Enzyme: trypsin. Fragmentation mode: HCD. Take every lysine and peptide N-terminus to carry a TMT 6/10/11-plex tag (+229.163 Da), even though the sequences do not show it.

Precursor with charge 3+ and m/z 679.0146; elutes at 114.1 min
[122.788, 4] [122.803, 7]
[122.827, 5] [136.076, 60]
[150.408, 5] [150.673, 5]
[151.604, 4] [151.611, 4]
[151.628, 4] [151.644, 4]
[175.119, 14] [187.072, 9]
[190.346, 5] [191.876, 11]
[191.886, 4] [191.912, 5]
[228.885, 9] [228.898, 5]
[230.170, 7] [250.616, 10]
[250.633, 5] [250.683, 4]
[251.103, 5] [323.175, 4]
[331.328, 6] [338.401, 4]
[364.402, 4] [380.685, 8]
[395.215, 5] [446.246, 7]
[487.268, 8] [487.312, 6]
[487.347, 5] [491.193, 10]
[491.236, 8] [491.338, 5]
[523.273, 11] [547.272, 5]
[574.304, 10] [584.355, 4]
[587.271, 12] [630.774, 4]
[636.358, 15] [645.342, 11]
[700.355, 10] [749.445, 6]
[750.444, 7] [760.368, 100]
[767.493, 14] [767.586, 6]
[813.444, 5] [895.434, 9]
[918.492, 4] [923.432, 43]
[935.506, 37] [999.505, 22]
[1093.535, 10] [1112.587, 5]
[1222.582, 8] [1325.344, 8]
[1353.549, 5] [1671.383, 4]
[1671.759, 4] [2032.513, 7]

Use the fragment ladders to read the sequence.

Since the precursor at m/z 679.0146 has charge 3+, its neutral mass is 2034.022 Da.

y ladder as read from the C-terminus, with water plus a proton (19.018) as the base:
y1 175.119: +156.101 = R
y? 587.271: +412.152 = residues not identified by this step
y? 700.355: +113.084 = L/I
y? 813.444: +113.089 = L/I
y? 999.505: +186.061 = a mass that would fit W, or A + D, or E + G
y? 1112.587: +113.082 = L/I
Interval from the last y ion to the full peptide (MH+): 922.44 = residues not identified by this step

b series | from N-terminus | start H+ (1.007):
b2 446.246: +445.239 = a mass that would fit C + L/I, or D + T, or E + S, after taking off the terminal +229.16
b3 574.304: +128.058 = Q
b4 645.342: +71.038 = A
b5 760.368: +115.026 = D
b6 923.432: +163.064 = Y
b8 1093.535: +170.103 = a mass that would fit A + V, or G + L/I
b9 1222.582: +129.047 = E

Between the cleavages of b 1093.535 and y 999.505, by the precursor mass: 57.00 = G

Putting the steps together: [445.239 Da]QADYLGELL[412.152 Da]R. This is not a full sequence. Read L as L or I.

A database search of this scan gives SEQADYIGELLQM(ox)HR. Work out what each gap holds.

Gap 445.239 -> (tmt)-SE (445.238)
Gap 412.152 -> QM(ox)H (412.153)
Its calculated mass is 2034.004 Da, and the precursor gives 2034.022.

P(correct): 0.90
Assigned peaks: 175.119 (y1+), 587.271 (y4+), 700.355 (y5+), 813.444 (y6+), 999.505 (y8+), 1112.587 (y9+), 446.246 (b2+), 574.304 (b3+), 645.342 (b4+), 760.368 (b5+), 923.432 (b6+), 1093.535 (b8+), 1222.582 (b9+), 395.215 (y3-CH4SO+), 523.273 (y4-CH4SO+), 636.358 (y5-CH4SO+), 749.445 (y6-CH4SO+), 935.506 (y8-CH4SO+), 895.434 (a6+), 187.072 (int(AD)), 136.076 (Y immonium), 230.170 (tag ion)